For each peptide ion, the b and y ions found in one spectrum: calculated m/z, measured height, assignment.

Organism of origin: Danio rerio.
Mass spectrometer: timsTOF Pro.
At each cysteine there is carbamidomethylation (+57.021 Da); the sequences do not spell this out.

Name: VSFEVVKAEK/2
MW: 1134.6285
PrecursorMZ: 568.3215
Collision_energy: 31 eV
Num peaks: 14
276.155 12 y2
334.176 20 b3
347.193 41 y3
463.219 68 b4
475.287 55 y4
562.287 32 b5
574.356 94 y5
661.356 16 b6
673.424 88 y6
802.467 100 y7
860.488 14 b8
949.535 19 y8
989.530 9 b9
1036.567 21 y9

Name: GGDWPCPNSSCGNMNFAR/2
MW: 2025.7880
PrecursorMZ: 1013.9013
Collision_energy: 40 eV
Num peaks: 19
230.077 64 b3
246.156 100 y2
393.224 36 y3
416.156 72 b4
507.267 28 y4
513.209 78 b5
638.308 16 y5
673.240 62 b6
770.293 33 b7
809.372 33 y7
969.403 64 y8
971.368 30 b9
1056.435 52 y9
1058.400 36 b10
1143.467 16 y10
1257.510 41 y11
1354.563 16 y12
1520.535 33 b14
1611.646 14 y14

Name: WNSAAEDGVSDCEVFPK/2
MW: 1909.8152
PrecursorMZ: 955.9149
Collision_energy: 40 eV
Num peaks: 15
244.166 26 y2
301.130 79 b2
388.162 43 b3
391.234 96 y3
490.302 86 y4
530.236 24 b5
619.345 100 y5
659.278 59 b6
774.305 58 b7
779.376 61 y6
831.327 62 b8
894.403 41 y7
930.395 22 b9
981.435 52 y8
1137.525 49 y10

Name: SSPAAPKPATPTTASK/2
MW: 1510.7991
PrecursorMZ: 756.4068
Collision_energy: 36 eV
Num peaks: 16
234.145 54 y2
272.124 15 b3
305.182 64 y3
343.161 100 b4
406.230 46 y4
414.198 61 b5
511.251 54 b6
604.330 46 y6
639.346 27 b7
705.378 42 y7
776.415 32 y8
873.468 66 y9
908.484 46 b10
1001.563 63 y10
1098.615 15 y11
1169.652 19 y12

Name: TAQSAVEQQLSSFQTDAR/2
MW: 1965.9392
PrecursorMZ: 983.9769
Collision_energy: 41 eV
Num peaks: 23
246.156 32 y2
301.151 49 b3
361.183 43 y3
388.183 28 b4
459.220 62 b5
462.231 67 y4
558.288 70 b6
590.289 64 y5
687.331 37 b7
737.358 49 y6
815.389 54 b8
824.390 100 y7
911.422 61 y8
943.448 52 b9
1024.506 11 y9
1056.532 90 b10
1143.564 34 b11
1152.564 38 y10
1280.623 66 y11
1409.666 51 y12
1508.734 30 y13
1579.771 23 y14
1666.803 38 y15

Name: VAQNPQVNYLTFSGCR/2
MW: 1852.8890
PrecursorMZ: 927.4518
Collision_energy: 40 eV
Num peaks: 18
299.171 48 b3
335.150 29 y2
392.171 51 y3
413.214 100 b4
479.203 64 y4
510.267 23 b5
626.271 21 y5
638.326 22 b6
727.319 54 y6
737.394 58 b7
840.403 10 y7
851.437 22 b8
1003.467 49 y8
1117.510 10 y9
1216.578 9 y10
1344.636 11 y11
1375.700 19 b12
1441.689 22 y12

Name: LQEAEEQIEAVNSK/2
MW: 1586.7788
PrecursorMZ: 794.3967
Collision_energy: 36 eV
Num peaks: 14
371.193 48 b3
442.230 74 b4
447.256 100 y4
518.293 78 y5
571.272 90 b5
647.336 17 y6
700.315 66 b6
760.420 22 y7
888.479 64 y8
941.457 19 b8
1017.521 33 y9
1146.564 55 y10
1217.601 17 y11
1346.643 90 y12